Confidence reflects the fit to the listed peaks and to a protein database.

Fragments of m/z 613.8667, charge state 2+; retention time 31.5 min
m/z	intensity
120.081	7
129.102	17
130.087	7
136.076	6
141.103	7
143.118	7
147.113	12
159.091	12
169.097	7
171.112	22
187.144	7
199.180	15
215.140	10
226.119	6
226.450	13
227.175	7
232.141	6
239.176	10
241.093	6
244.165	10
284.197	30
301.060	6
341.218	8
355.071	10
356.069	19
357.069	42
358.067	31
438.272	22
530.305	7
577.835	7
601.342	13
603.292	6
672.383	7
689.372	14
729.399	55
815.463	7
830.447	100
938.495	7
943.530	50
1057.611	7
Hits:
- VAIITGAAQGIGR | 99%
Modified residues: none; Molecular formula: C53H95N17O16; Monoisotopic mass: 1225.7143 Da; Precursor error: +3.7 ppm; Intensity explained: 52%; Measured neutral mass: 1225.719 Da; Stretches of unproven order: V1-A2, Q9-I11, G12-R13
Ions assigned: [(830.447, "y9"), (729.399, "y8"), (943.530, "y10"), (284.197, "b3"), (171.112, "b2"), (199.180, "II-28 internal"), (601.342, "y6"), (215.140, "IT internal"), (530.305, "y5"), (143.118, "a2"), (672.383, "y7"), (187.144, "IT-28 internal"), (227.175, "II internal"), (232.141, "y2")]

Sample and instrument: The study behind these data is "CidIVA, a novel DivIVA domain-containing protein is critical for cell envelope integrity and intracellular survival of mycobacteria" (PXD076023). Sample details: organism: Mycobacterium smegmatis; material: cell lysate immunoprecipitate; treatment: anti-FLAG pull-down; time: 12 h growth. Protease: trypsin. Fragmentation was carried out by HCD, with orbitrap as the instrument.